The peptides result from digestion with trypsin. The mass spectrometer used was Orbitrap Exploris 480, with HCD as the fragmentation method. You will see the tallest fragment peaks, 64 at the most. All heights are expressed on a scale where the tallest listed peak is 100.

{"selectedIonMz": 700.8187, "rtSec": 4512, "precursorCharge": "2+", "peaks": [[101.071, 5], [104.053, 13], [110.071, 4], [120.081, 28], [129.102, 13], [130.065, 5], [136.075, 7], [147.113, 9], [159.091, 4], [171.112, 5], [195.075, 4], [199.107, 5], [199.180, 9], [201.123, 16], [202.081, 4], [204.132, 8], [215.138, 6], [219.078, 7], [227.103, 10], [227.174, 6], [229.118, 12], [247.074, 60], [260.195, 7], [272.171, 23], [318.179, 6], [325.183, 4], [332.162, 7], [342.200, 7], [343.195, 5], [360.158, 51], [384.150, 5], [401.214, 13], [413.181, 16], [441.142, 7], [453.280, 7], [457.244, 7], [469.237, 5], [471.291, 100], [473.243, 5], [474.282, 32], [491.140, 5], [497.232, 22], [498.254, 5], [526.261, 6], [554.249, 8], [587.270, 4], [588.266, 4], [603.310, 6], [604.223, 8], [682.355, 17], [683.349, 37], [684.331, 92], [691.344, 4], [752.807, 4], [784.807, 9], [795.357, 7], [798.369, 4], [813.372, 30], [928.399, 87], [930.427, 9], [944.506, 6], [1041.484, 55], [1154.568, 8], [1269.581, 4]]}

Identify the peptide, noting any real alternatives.
MDIIDEPADEPR
Assignment confidence: 99%
Other candidates: none close

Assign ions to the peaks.
| m/z | ion |
|---|---|
| 104.053 | imm. M |
| 199.107 | internal EP-CO |
| 199.180 | internal II-CO |
| 201.123 | internal DI-CO |
| 219.078 | a2 |
| 227.103 | internal EP |
| 227.174 | internal II |
| 229.118 | internal DI |
| 247.074 | b2 |
| 272.171 | y2 |
| 332.162 | a3 |
| 342.200 | internal DII |
| 360.158 | b3 |
| 401.214 | y3 |
| 473.243 | b4 |
| 588.266 | b5 |
| 684.331 | y6 |
| 795.357 | y7-H2O |
| 813.372 | y7 |
| 928.399 | y8 |
| 1041.484 | y9 |
| 1154.568 | y10 |
| 1269.581 | y11 |

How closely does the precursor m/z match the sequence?
With a calculated m/z of 700.8217, the error comes to -4.4 ppm.